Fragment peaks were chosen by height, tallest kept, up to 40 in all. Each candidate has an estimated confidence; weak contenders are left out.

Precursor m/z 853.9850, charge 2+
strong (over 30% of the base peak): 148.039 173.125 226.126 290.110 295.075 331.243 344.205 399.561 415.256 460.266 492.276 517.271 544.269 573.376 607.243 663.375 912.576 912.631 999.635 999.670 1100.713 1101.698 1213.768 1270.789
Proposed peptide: AAM[Oxidation]M[Oxidation]GLTSLILIEAIK
ID confidence: 0.90
Not ruled out: n/a
Modified residues: oxidation on M3 and oxidation on M4 | Precursor mass error: +11.5 ppm | Matched intensity: 19% | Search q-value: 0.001 | Protein match: Uncharacterized protein (CHLRE_13g576760v5, A0A2K3D023) | Position in protein: 352-367 | Species: Chlamydomonas reinhardtii | Measured neutral mass: 1705.955 Da
Fragment matches:
999.64 y9
1100.71 y10
1213.77 y11
1270.79 y12

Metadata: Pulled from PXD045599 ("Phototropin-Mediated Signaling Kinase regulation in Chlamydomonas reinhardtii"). Sampled organism(s): Chlamydomonas reinhardtii. Cell lysis, methanol-chloroform precipitation, trypsin digestion, C18 cleanup, Fe-IMAC phosphopeptide enrichment, nanoUPLC C18 separation, TripleTOF 5600, label-free. The digesting enzyme was trypsin. Instrument = TripleTOF 5600.